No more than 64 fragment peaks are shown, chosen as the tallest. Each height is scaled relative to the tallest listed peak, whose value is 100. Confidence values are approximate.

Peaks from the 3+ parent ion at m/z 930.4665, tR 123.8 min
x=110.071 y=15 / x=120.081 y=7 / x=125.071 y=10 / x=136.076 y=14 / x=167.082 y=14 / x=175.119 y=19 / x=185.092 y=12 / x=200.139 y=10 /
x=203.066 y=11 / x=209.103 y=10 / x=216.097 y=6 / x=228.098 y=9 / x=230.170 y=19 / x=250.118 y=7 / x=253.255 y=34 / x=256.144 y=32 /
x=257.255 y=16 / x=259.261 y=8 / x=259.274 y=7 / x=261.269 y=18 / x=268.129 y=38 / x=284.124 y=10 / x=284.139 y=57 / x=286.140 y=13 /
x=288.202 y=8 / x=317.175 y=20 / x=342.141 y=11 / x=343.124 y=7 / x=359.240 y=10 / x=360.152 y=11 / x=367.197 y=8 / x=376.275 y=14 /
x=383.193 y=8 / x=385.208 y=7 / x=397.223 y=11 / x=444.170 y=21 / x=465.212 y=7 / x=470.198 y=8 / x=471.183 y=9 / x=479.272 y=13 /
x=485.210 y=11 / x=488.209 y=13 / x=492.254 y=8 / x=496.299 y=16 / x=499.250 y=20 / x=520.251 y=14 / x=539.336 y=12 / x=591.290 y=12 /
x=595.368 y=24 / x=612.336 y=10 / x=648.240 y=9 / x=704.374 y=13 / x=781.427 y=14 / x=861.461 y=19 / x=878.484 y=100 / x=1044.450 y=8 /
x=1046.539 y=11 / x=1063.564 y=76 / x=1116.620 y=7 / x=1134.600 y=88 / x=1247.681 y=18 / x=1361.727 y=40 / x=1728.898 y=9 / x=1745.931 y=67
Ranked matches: {"SGTNQC[Carbamidomethyl]PWIPSTVNIAGQPGEVHALR": "99%"}
Monoisotopic mass: 2788.3715 Da | Cleavages seen: 15 of 25 | Precursor neutral mass: 2788.378 Da | Order taken from the database: S1-N4, P7-I9, P10-V13, G17-Q18, G20-E21
Ion assignments: immonium H at 110.071 | internal-PS-18 at 167.082 | y1 at 175.119 | internal-PS at 185.092 | internal-HA at 209.103 | internal-TN at 216.097 | b3-18 at 228.098 | internal-PW-28 at 256.144 | internal-PST-18 at 268.129 | internal-PGE at 284.124 | internal-PW at 284.139 | internal-PST at 286.140 | y2 at 288.202 | b4-18 at 342.141 | b4-17 at 343.124 | y3 at 359.240 | b4 at 360.152 | internal-PGEV at 383.193 | internal-PSTV at 385.208 | internal-PWI at 397.223 | internal-C[Carbamidomethyl]PW at 444.170 | b5-18 at 470.198 | b5-17 at 471.183 | y4-17 at 479.272 | b5 at 488.209 | y4 at 496.299 | internal-PSTVN at 499.250 | internal-PGEVH at 520.251 | internal-PGEVHA at 591.290 | y5 at 595.368 | internal-PSTVNI at 612.336 | b6 at 648.240 | y7 at 781.427 | y8-17 at 861.461 | y8 at 878.484 | b9 at 1044.450 | y10-17 at 1046.539 | y10 at 1063.564 | y11 at 1134.600 | y12 at 1247.681 | y13 at 1361.727 | y17-17 at 1728.898 | y17 at 1745.931

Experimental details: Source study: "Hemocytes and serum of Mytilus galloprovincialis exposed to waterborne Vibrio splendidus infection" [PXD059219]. Sample origin: Mytilus galloprovincialis. Recorded for this sample: run type: fraction series; material: hemocytes; tmt mix: 5 control and 5 Vibrio splendidus infected pools; fraction: high pH fraction 5. Proteolytic enzyme: trypsin. The spectra were recorded on LTQ Orbitrap Elite.